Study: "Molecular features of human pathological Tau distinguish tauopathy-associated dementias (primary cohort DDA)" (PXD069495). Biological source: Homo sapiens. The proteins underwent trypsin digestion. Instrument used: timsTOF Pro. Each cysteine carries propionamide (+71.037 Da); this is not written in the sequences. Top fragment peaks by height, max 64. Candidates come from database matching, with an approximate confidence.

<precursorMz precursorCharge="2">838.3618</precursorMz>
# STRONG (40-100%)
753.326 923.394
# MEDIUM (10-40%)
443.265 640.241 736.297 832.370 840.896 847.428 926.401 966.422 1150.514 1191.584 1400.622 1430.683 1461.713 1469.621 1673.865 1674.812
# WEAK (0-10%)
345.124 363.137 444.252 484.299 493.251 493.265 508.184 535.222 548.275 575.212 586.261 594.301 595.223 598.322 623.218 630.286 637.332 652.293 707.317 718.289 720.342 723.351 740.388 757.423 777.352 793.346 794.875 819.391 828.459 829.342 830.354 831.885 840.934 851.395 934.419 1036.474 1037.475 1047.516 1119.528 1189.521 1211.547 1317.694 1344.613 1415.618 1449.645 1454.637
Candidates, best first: {"CTSYNIPCTSDMAK": "90%"}
Error: +2.3 ppm
Backbone bonds with an ion: 6 of 13
Protein match: Protein transport protein Sec24C (SEC24C, P53992)
Protein positions: 376-389
Stretches of unproven order: C1-T2, P7-C8, T9-K14
Fragment annotation:
- 923.39: y(8)
- 753.33: b(6)
- 640.24: b(5)
- 1150.51: y(10)
- 736.30: b(6)-17
- 1400.62: y(12)
- 832.37: b(7)-18
- 508.18: b(4)-18
- 575.21: int. PCTSD
- 363.14: b(3)
- 623.22: b(5)-17
- 652.29: y(6)
- 1036.47: y(9)
- 829.34: precursor-18^2
- 345.12: b(3)-18